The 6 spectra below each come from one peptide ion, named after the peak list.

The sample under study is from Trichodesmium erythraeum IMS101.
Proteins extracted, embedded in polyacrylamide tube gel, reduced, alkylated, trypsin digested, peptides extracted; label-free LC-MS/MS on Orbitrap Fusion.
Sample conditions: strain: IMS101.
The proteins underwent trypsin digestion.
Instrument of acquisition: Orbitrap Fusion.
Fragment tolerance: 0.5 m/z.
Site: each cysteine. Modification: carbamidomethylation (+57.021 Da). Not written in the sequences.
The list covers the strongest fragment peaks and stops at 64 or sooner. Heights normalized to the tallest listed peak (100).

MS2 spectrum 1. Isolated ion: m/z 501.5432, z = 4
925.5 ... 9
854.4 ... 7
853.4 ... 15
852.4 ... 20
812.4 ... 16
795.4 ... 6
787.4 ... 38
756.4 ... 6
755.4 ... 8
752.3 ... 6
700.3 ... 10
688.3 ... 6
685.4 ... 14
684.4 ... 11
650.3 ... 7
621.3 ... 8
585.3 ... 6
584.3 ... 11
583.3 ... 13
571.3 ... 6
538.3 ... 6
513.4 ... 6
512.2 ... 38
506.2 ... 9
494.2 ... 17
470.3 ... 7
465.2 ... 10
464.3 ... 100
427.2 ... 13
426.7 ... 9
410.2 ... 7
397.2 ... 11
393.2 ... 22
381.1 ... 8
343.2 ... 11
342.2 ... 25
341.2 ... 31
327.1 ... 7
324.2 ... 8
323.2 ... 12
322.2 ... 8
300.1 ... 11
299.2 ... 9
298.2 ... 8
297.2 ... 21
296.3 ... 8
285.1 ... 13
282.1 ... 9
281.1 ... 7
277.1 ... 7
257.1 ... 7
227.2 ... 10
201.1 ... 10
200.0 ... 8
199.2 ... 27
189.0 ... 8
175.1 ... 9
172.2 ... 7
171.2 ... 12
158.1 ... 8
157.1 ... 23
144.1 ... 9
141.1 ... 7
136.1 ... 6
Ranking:
#1 LIDILNKDLIPATLEHGK	secure
Peak identities: 171.2 y3++, 199.2 a2+, 227.2 b2+, 323.2 y3-H2O+, 341.2 y3+, 470.3 y4+, 583.3 y5+, 684.4 y6+, 755.4 y7+, 852.4 y8+, 925.5 b8+

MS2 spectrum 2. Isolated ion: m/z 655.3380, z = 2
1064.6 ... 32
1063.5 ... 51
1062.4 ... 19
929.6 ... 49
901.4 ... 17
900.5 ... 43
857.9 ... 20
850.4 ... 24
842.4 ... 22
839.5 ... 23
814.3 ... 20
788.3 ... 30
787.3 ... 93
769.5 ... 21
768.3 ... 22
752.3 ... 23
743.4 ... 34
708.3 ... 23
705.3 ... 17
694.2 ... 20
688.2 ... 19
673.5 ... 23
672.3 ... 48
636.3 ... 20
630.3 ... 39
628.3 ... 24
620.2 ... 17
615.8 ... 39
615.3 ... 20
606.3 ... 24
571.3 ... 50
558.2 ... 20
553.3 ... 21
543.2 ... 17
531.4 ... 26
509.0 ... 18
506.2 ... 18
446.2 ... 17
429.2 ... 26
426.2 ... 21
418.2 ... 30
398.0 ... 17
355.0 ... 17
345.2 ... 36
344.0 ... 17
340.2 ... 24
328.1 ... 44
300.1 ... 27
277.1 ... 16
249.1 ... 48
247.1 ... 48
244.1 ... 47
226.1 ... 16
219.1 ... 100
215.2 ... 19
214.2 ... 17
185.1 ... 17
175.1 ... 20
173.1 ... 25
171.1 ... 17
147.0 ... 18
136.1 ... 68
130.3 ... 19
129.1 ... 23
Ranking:
#1 FVYIDTPETPK	secure
Peak identities: 129.1 y1-H2O+, 136.1 Imm-Y, 147.0 y1+, 219.1 a2+, 226.1 y2-H2O+, 244.1 y2+, 247.1 b2+, 345.2 y3+, 553.3 y5-H2O+, 571.3 y5+, 620.2 b5-H2O+, 672.3 y6+, 787.3 y7+, 788.3 y7+ M+1, 900.5 y8+, 901.4 y8+ M+1, 1063.5 y9+, 1064.6 y9+ M+1

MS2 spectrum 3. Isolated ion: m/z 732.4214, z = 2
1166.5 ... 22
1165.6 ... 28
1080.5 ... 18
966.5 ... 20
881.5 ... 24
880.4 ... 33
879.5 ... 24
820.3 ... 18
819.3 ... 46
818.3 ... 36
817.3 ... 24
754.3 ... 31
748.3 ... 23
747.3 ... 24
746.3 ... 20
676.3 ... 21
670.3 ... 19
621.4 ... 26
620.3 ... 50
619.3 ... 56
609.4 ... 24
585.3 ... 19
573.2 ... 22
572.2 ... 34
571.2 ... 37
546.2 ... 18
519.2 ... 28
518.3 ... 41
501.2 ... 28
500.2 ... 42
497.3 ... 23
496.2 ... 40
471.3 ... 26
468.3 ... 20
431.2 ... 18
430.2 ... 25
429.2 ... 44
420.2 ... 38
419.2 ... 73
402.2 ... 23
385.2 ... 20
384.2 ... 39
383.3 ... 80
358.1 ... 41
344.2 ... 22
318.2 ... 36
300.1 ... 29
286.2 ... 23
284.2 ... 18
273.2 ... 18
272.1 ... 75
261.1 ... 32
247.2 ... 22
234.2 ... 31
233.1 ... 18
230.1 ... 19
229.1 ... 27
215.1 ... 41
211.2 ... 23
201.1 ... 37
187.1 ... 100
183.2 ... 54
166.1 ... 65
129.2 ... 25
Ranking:
#1 TLGLLDEIIYVSK	probable
Peak identities: 129.2 y1-H2O+, 187.1 a2+, 215.1 b2+, 234.2 y2+, 272.1 b3+, 496.2 y4+, 609.4 y5+, 966.5 y8+

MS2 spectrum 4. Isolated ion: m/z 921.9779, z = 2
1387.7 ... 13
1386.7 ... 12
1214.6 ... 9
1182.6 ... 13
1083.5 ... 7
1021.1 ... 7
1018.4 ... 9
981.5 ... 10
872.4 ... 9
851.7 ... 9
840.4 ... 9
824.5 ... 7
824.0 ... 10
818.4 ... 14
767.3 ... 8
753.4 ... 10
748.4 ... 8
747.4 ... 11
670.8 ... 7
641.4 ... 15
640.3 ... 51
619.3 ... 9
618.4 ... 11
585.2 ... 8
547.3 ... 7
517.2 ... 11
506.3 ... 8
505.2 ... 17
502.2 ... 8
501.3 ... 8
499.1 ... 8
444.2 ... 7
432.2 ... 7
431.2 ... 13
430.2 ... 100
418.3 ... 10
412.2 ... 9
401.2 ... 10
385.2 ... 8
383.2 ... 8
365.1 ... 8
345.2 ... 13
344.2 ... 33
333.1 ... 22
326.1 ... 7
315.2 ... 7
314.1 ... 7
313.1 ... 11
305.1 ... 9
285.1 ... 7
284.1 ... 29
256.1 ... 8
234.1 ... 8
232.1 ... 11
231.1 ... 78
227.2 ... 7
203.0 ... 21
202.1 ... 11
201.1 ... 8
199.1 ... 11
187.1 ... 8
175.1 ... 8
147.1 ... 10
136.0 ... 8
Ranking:
#1 TEILGFNSYAELSLASK	secure
Peak identities: 136.0 Imm-Y, 147.1 y1+, 203.0 a2+, 231.1 b2+, 234.1 y2+, 305.1 y3+, 326.1 b3-H2O+, 344.2 b3+, 401.2 y4-NH3+, 418.3 y4+, 505.2 y5+, 618.4 y6+, 747.4 y7+, 818.4 y8+, 981.5 y9+, 1182.6 y11+, 1386.7 y13+, 1387.7 y13+ M+1

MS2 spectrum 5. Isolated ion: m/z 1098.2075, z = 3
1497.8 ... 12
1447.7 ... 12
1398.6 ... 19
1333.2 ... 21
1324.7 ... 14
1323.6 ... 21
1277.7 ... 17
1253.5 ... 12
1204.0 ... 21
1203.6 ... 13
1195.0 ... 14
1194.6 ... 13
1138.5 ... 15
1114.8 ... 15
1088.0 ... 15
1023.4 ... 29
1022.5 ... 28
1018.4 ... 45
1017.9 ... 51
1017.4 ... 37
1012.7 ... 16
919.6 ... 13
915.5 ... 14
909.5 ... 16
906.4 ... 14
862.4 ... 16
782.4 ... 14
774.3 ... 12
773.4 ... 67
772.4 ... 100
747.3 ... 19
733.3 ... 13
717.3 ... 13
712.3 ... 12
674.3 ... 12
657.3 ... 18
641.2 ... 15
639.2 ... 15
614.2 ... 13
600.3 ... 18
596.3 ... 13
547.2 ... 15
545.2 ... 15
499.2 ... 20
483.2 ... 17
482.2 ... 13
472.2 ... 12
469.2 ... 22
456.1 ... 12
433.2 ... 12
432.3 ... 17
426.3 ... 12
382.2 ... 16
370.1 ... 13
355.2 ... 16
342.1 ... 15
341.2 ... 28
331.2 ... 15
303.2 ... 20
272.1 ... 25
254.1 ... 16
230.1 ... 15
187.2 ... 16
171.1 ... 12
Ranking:
#1 GLTQVMSAVTLGTPGDAQELADDLHPQDEKR	secure
Peak identities: 171.1 b2+, 254.1 b3-H2O+, 272.1 b3+, 303.2 y2+, 382.2 b4-H2O+, 432.3 y3+, 499.2 b5+, 547.2 y4+, 657.3 y5-H2O+, 717.3 b7+, 772.4 y6+, 909.5 y7+, 1017.9 y18++, 1022.5 y8+, 1194.6 y22-H2O++, 1204.0 y22++, 1323.6 y11+, 1324.7 y11+ M+1, 1447.7 y27++

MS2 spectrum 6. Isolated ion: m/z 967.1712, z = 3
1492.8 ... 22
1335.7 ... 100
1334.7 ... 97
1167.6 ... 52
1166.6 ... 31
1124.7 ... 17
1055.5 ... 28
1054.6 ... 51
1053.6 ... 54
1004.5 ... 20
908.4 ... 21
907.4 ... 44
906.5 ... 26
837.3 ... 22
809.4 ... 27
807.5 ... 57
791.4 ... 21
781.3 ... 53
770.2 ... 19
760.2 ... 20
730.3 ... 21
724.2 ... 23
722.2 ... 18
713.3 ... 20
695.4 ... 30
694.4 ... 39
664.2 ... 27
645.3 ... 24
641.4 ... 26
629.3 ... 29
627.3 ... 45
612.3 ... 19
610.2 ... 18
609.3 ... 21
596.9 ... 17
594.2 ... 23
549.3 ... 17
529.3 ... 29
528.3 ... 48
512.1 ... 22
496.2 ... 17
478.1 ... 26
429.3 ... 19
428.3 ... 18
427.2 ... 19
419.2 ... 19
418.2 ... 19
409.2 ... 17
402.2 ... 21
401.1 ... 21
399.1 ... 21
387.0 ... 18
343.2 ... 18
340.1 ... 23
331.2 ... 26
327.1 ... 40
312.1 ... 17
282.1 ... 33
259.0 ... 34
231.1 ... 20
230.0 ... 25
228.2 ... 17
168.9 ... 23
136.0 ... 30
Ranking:
#1 EEVSSLIDQTAYTQPAIFVIEYALAK	probable
Peak identities: 136.0 Imm-Y, 259.0 b2+, 331.2 y3+, 340.1 b3-H2O+, 402.2 y4+, 427.2 b4-H2O+, 627.3 b6-H2O+, 645.3 b6+, 694.4 y6+, 730.3 a7+, 807.5 y7+, 906.5 y8+, 1053.6 y9+, 1166.6 y10+, 1334.7 y12+, 1335.7 y12+ M+1